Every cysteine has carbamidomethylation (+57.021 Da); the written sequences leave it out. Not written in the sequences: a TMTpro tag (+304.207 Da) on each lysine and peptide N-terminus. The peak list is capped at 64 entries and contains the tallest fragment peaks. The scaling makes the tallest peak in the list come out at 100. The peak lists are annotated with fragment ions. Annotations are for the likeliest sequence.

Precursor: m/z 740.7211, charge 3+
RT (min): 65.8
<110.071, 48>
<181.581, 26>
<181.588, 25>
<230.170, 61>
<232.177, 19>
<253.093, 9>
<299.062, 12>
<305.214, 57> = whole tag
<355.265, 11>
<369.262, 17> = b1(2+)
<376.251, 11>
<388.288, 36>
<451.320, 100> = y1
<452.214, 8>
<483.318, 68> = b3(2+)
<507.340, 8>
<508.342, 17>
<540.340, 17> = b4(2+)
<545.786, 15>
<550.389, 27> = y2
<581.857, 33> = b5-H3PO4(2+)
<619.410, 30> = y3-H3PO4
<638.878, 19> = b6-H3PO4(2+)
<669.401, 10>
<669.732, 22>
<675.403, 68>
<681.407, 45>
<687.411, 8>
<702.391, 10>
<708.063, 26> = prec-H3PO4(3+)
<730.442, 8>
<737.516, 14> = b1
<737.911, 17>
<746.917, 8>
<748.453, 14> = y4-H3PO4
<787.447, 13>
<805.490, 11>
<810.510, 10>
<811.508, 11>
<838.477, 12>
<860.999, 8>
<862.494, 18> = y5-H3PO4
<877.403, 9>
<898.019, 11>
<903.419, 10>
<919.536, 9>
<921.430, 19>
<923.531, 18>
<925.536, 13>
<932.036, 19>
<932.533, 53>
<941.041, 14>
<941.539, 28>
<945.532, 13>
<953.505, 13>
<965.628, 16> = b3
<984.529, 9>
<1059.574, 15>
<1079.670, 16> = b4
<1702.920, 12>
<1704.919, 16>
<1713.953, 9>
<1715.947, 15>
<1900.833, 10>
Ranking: {"KLDNT(ph)NES(ph)VK": 0.99}
PTMs: phosphorylation on T5 and phosphorylation on S8 | Formula: C71[13C]21H159N17[15N]6O34P2 | Monoisotopic mass: 2219.1422 Da | Error: -0.3 ppm | Backbone bonds with an ion: 5 of 9 | Organism: Plasmodium falciparum | Observed mass: 2219.141 Da | Order not fixed by the main ion series: L2-D3, T5-S8

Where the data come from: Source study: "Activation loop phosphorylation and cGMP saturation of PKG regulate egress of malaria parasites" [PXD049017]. Sample: Plasmodium falciparum 3D7. Sample conditions: strain: 3D7; material: schizonts; treatment: compound 2 for 2 h then washout for 15 min; extract: phosphopeptides (SMOAC TiO2 and Fe-NTA), high pH reversed-phase fraction; tmt mix: PKG-GFP control, pkg T695A and pkg T695E lines (rapamycin treated), 3 biological x 2 technical replicates; fraction: 4. Digestion was done with trypsin. Acquired on Orbitrap Eclipse with HCD.